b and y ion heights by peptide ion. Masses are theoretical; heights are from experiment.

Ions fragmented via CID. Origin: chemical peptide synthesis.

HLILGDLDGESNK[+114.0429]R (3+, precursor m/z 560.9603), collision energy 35
1204.56=1 y10 | 1063.54=8 b10 | 1032.51=2 y8 | 934.50=16 b9 | 919.42=17 y7 | 877.48=43 b8 |
804.40=33 y6 | 772.41=17 y13²⁺ | 762.45=32 b7 | 753.88=13 b13²⁺ | 747.37=17 y5 | 715.87=81 y12²⁺ |
659.32=23 y11²⁺ | 649.37=89 b6 | 632.81=4 b12²⁺ | 618.33=100 y4 | 602.78=12 y10²⁺ | 575.79=4 b11²⁺ |
574.27=5 y9²⁺ | 534.34=30 b5 | 532.27=32 b10²⁺ | 531.30=34 y3 | 516.76=33 y8²⁺ | 477.32=26 b4 |
467.75=9 b9²⁺ | 460.22=34 y7²⁺ | 439.24=5 b8²⁺ | 417.26=15 y2 | 402.70=52 y6²⁺ | 381.73=9 b7²⁺ |
374.19=7 y5²⁺ | 364.23=17 b3 | 325.19=2 b6²⁺ | 309.67=15 y4²⁺ | 266.15=2 y3²⁺ | 251.15=29 b2 |
182.62=1 b3²⁺ | 175.12=5 y1

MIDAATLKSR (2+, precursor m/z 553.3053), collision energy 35
974.56=6 y9 | 931.49=6 b9 | 861.48=100 y8 | 844.46=6 b8 | 746.45=34 y7 | 716.36=6 b7 |
675.41=56 y6 | 604.38=56 y5 | 603.28=9 b6 | 503.33=28 y4 | 502.23=9 b5 | 487.79=19 y9²⁺ |
466.25=3 b9²⁺ | 431.20=66 b4 | 390.25=19 y3 | 373.73=22 y7²⁺ | 360.16=22 b3 | 338.21=28 y6²⁺ |
302.69=3 y5²⁺ | 262.15=12 y2 | 245.13=12 b2 | 175.12=9 y1

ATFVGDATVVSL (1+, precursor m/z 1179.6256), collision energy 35
1048.53=45 b11 | 1007.54=6 y10 | 961.50=100 b10 | 862.43=55 b9 | 860.47=4 y9 | 763.36=14 b8 |
761.40=10 y8 | 662.31=4 b7 | 591.28=8 b6 | 518.32=4 y5 | 419.23=2 b4

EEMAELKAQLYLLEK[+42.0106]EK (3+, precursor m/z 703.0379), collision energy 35
1661.85=1 b14 | 1419.72=1 b12 | 1404.81=1 y11 | 1306.63=2 b11 | 1276.71=2 y10 | 1205.68=1 y9 |
1143.57=6 b10 | 1077.62=11 y8 | 1030.49=5 b9 | 989.53=1 y16²⁺ | 981.00=25 b16²⁺ | 964.53=45 y7 |
925.01=61 y15²⁺ | 916.48=10 b15²⁺ | 902.43=2 b8 | 859.49=39 y14²⁺ | 831.39=13 b7 | 823.97=39 y13²⁺ |
801.47=66 y6 | 766.91=20 b13²⁺ | 759.45=43 y12²⁺ | 710.36=8 b12²⁺ | 688.39=100 y5 | 653.82=14 b11²⁺ |
638.86=3 y10²⁺ | 603.34=2 y9²⁺ | 590.21=6 b5 | 575.30=76 y4 | 572.29=22 b10²⁺ | 539.31=7 y8²⁺ |
515.75=2 b9²⁺ | 482.77=18 y7²⁺ | 461.17=2 b4 | 446.26=26 y3 | 401.24=7 y6²⁺ | 390.13=3 b3 |
344.70=3 y5²⁺ | 276.16=4 y2 | 259.09=5 b2

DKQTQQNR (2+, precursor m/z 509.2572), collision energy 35
774.39=67 y6 | 646.33=89 y5 | 545.28=44 y4 | 473.24=33 b4 | 451.74=100 y7²⁺ | 422.20=11 b7²⁺ |
372.19=22 b3 | 244.13=22 b2

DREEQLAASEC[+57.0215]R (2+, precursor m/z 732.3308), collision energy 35
1289.54=3 b11 | 1192.53=6 y10 | 1129.51=13 b10 | 1063.48=3 y9 | 1000.47=4 b9 | 934.44=11 y8 |
913.44=6 b8 | 842.40=6 b7 | 806.38=6 y7 | 771.36=4 b6 | 693.30=14 y6 | 674.82=100 y11²⁺ |
658.28=3 b5 | 622.26=7 y5 | 551.22=6 y4 | 530.22=8 b4 | 464.19=2 y3 | 401.18=2 b3 |
335.15=11 y2 | 272.14=2 b2